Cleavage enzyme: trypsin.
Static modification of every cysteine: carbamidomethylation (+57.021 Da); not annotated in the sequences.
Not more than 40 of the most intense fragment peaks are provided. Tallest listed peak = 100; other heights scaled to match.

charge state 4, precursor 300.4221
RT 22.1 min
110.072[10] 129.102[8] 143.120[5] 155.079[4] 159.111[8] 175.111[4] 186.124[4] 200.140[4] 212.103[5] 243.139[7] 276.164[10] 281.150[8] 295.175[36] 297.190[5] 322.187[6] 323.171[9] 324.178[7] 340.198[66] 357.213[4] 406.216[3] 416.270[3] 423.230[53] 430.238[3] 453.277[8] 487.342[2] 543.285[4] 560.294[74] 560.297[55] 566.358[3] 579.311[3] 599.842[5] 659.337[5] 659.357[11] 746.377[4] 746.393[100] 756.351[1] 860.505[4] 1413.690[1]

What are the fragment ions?
y_2 = 276.164; y_3 = 423.230; y_4 = 560.294; y_5 = 659.357; y_6 = 746.393; y_7 2+ = 430.238; b_2 = 186.124; b_4 = 340.198; b_5 = 453.277; b_4-H2O = 322.187; b_4-NH3 = 323.171; internal-GP = 155.079; internal-GPG = 212.103; internal-GISV = 357.213; imm. H = 110.072

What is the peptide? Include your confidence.
KGPGISVHFTR, probability 0.99

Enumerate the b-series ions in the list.
b2, b4 and b5.

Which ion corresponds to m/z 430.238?
The signal at m/z 430.238 is annotated y_7 2+: the last 7 residues (ISVHFTR), charge 2+.